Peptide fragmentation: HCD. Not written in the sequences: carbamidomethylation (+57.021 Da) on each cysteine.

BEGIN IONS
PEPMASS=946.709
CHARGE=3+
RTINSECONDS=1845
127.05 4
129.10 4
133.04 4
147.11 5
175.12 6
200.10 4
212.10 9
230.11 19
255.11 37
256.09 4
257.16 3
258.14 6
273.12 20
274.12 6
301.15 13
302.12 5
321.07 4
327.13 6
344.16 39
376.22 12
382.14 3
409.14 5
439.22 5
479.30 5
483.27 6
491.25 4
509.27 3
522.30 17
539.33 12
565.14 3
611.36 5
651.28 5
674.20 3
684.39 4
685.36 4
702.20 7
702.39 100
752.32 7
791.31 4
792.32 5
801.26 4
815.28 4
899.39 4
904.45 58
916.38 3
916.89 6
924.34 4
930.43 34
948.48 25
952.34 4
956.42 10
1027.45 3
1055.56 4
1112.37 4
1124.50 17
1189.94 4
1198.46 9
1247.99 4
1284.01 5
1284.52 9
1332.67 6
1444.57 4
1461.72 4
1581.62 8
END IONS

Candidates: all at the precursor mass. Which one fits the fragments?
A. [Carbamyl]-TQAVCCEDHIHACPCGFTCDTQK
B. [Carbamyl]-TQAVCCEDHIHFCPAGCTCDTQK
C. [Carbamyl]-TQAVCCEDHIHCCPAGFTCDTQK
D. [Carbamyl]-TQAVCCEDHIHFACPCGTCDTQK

The answer is C. Match counts for b and y ions: 15 for A, 13 for B, 18 for C and 13 for D.

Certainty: 0.99
Peak identities: y1-18 = 129.10, immonium C(cam) = 133.04, y1 = 147.11, b2-18 = 255.11, b2-17 = 256.09, y2-18 = 257.16, y2-17 = 258.14, b2 = 273.12, b3-17 = 327.13, b3 = 344.16, y3 = 376.22, int EDH = 382.14, y4 = 491.25, int CCED = 565.14, y5 = 651.28, y6 = 752.32, y13^2+ = 791.31, y7 = 899.39, y15^2+ = 916.38, y8 = 956.42, y9 = 1027.45, y10 = 1124.50, y19-17^2+ = 1189.94, y19^2+ = 1198.46, y20^2+ = 1247.99, y11 = 1284.52, y12 = 1444.57, y13 = 1581.62